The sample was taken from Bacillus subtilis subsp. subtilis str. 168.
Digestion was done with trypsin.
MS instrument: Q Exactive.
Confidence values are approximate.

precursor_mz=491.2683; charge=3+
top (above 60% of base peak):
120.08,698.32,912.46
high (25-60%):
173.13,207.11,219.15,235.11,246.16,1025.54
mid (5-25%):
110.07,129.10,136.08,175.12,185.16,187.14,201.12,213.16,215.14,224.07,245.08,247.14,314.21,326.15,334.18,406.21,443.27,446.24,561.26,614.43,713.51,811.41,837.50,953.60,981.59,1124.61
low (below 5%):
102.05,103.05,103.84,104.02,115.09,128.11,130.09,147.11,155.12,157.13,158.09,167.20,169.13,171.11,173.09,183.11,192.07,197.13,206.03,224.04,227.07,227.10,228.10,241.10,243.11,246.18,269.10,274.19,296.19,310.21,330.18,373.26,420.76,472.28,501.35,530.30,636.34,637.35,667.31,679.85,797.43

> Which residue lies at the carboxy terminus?
Residue: arginine (R).

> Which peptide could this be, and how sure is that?
ISFVITIHDAEAR, 0.99

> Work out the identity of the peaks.
immonium E	102.05
immonium H	110.07
immonium F	120.08
y_1-NH3	158.09
a_2	173.13
y_1	175.12
b_2-H2O	183.11
VI-CO internal	185.16
IT-CO internal	187.14
IT-H2O internal	197.13
b_2	201.12
SF-CO internal	207.11
VI internal	213.16
IT internal	215.14
FV-CO internal	219.15
SF internal	235.11
y_2	246.16
FV internal	247.14
VIT-H2O internal	296.19
VIT internal	314.21
b_3-H2O	330.18
SFV internal	334.18
y_7^2	406.21
y_4	446.24
y_5	561.26
y_11^2	636.34
y_12^2	679.85
y_6	698.32
y_7	811.41
y_8	912.46
y_9	1025.54
y_10	1124.61

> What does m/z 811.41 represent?
mz=811.41; ion=y_7; description=the last 7 residues (IHDAEAR), charge 1+

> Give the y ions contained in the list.
y1, y2, y4, y5, y6, y7, y8, y9, y10, y11 and y12.

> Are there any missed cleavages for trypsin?
None present.